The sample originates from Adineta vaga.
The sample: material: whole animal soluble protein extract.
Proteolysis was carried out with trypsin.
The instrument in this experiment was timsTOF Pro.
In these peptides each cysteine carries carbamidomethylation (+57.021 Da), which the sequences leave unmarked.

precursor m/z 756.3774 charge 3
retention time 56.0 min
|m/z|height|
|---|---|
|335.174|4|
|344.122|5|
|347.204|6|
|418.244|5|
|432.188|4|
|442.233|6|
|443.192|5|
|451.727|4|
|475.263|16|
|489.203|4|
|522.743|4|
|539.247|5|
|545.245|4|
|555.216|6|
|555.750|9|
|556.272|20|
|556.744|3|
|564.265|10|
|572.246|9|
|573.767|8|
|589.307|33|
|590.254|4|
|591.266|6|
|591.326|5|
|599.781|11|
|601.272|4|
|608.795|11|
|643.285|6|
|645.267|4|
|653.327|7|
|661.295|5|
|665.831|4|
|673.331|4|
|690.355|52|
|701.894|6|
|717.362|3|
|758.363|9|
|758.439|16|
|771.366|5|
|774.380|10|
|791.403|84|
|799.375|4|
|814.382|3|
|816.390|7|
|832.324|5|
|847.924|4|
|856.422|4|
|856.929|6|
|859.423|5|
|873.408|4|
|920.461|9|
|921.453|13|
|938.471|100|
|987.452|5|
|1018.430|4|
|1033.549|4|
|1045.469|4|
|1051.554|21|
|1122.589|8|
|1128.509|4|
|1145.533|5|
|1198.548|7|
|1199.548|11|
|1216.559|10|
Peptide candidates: {"VINDNPYGNGTAIFTTNGATAR": 0.99}
Mods: none
Elemental formula: C97H151N29O34
Error: +5.5 ppm
Measured neutral mass: 2266.110 Da
Annotated peaks: 344.12: NDN internal, 347.20: y3, 418.24: y4, 432.19: NPYG internal, 442.23: b4, 475.26: y5, 539.25: b5-NH3, 556.27: b5, 589.31: y6, 590.25: PYGNGT internal, 653.33: b6, 673.33: y7-NH3, 690.36: y7, 717.36: y15-H2O++, 774.38: y8-NH3, 791.40: y8, 816.39: b7, 856.42: y17++, 856.93: y17++ isotope, 873.41: b8, 920.46: y9-H2O, 921.45: y9-NH3, 938.47: y9, 987.45: b9, 1033.55: y10-H2O, 1051.55: y10, 1122.59: y11, 1128.51: b11-NH3, 1145.53: b11, 1198.55: b12-H2O, 1199.55: b12-NH3, 1216.56: b12